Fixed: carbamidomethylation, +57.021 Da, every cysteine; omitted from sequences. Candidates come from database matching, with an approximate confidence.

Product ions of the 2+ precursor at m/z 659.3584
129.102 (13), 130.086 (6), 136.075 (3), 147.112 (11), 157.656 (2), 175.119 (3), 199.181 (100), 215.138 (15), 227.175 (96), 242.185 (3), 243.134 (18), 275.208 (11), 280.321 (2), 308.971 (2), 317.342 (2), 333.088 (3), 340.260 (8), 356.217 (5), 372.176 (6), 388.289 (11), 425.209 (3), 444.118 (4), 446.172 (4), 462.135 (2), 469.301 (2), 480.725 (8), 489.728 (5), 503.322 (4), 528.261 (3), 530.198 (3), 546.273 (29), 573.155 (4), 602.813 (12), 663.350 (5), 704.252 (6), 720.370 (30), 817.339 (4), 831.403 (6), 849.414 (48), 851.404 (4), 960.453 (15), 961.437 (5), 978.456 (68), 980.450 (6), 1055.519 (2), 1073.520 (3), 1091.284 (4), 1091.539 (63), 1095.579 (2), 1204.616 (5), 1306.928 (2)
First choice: LLIEEGCDIKK (confidence 99%)
Mods: only the fixed ones; Molecular formula: C57H100N14O19S; Monoisotopic mass: 1316.7010 Da; Precursor error: +1.0 ppm; Bond coverage: 10 of 10; Precursor neutral mass: 1316.702 Da
Annotated peaks:
y1-H2O	129.102
y1-NH3	130.086
y1	147.112
a2	199.181
int IE-CO	215.138
b2	227.175
int IK	242.185
int IE	243.134
y2	275.208
int GCD	333.088
b3	340.260
int LIE	356.217
int IEE	372.176
y3	388.289
y7^2	425.209
int GCDI	446.172
b4	469.301
y8-H2O^2	480.725
y8^2	489.728
y4	503.322
y9^2	546.273
y10^2	602.813
y5	663.350
y6	720.370
y7-H2O	831.403
y7	849.414
y8-H2O	960.453
y8-NH3	961.437
y8	978.456
y9-H2O	1073.520
y9	1091.539
y10	1204.616

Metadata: The sample is from Bacillus atrophaeus ATCC 9372. Digestion enzyme: trypsin. The spectra were recorded on Q Exactive HF.